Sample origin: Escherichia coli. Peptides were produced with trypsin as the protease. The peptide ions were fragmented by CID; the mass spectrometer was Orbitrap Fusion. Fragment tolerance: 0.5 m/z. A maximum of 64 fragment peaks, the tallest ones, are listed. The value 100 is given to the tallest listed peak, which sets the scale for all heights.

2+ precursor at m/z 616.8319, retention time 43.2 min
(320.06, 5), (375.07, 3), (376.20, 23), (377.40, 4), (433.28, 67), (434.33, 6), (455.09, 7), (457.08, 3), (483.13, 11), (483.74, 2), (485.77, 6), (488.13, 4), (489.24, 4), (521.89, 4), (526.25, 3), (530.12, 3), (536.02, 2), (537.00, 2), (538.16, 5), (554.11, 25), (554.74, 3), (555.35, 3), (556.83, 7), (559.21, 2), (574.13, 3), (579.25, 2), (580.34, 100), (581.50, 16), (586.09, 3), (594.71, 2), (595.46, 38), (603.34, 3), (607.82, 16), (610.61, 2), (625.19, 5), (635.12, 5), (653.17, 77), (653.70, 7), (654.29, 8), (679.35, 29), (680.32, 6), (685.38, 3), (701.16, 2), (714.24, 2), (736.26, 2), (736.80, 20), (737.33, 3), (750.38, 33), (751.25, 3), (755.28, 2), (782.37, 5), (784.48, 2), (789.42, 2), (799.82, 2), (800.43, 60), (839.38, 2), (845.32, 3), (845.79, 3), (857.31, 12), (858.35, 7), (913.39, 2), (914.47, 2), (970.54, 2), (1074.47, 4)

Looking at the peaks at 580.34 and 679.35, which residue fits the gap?
The residue matching the gap of 99.01 is valine (V), residue mass 99.07.

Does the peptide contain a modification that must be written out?
Yes, the peptide bears a TMT 6/10/11-plex tag on K9.

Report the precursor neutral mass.
1231.649 Da, the result of (m/z minus 1.00728) times 2.

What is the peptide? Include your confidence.
DFGYAVFGK(+229.16)
Est. probability: 0.99
Other candidates: n/a

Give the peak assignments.
580.34 [y3], 653.17 [b6], 433.28 [y2], 800.43 [b7], 750.38 [y5], 679.35 [y4], 554.11 [b5], 376.20 [y1], 607.82 [precursor-18^2], 581.50 [y3 M+1], 857.31 [b8], 483.13 [b4], 858.35 [b8 M+1], 455.09 [a4], 434.33 [y2 M+1], 680.32 [y4 M+1], 782.37 [b7-18], 635.12 [b6-18], 320.06 [b3], 625.19 [a6], 751.25 [y5 M+1], 970.54 [y7], 839.38 [b8-18], 913.39 [y6]

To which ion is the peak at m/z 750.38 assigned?
The peak at m/z 750.38 is y5: the last 5 residues (AVFGK), charge 1+.

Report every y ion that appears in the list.
y1, y2, y3, y4, y5, y6 and y7.